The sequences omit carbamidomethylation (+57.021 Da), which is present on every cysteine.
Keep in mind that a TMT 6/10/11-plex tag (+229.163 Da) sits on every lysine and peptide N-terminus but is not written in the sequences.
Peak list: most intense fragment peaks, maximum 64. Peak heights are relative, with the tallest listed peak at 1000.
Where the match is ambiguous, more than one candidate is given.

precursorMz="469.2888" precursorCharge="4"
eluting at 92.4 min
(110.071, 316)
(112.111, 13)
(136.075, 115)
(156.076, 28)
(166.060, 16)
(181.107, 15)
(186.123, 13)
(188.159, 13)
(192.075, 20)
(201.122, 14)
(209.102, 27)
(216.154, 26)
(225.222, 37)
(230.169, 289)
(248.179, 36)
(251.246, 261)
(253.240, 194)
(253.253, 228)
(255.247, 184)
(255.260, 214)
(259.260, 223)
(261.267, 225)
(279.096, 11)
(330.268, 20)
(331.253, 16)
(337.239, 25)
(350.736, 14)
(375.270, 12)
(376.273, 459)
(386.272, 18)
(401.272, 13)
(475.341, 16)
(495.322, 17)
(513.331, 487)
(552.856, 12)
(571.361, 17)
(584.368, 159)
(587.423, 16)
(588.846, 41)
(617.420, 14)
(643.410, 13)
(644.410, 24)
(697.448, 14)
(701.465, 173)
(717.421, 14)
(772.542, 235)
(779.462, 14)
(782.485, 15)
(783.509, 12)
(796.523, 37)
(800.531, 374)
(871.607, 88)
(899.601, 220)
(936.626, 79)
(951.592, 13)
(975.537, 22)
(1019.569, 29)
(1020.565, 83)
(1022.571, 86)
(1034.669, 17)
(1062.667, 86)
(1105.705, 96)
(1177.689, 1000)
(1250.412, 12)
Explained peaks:
- y1, 376.27
- y2, 513.33
- y3, 584.37
- y4, 697.45
- y6, 975.54
- b1, 587.42
- b2, 701.47
- b3, 800.53
- b4, 899.60
- b5, 1062.67
- b6, 1177.69
- y2-H2O, 495.32
- b3-NH3, 783.51
- a3, 772.54
- a4, 871.61
- a5, 1034.67
- internal AH-CO, 181.11
- internal AH, 209.10
- internal YD, 279.10
- imm. H, 110.07
- imm. Y, 136.08
- cleaved tag, 230.17
Likeliest peptide: KNVVYDIAHK
Est. probability: 0.99
PTMs: only the fixed ones; Chemical formula: C78[13C]12H147N18[15N]3O21; Monoisotopic mass: 1873.1394 Da; Explained intensity: 63%; Bond coverage: 9 of 9; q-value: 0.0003; Protein match: Uncharacterized protein (MGAL_10B032182, A0A8B6E3G5); Protein's organism: Mytilus galloprovincialis; Observed mass: 1873.126 Da

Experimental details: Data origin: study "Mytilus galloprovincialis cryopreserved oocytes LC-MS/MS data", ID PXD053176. This sample is of Mytilus galloprovincialis origin. Recorded for this sample: material: oocytes; multiplexed conditions: seawater control, DMSO 1.5 M, ethylene glycol 1.5 M, each cryoprotectant with flash freezing or monitored slow freezing; fraction: 7. Digested with trypsin. Acquisition was done on LTQ Orbitrap Elite.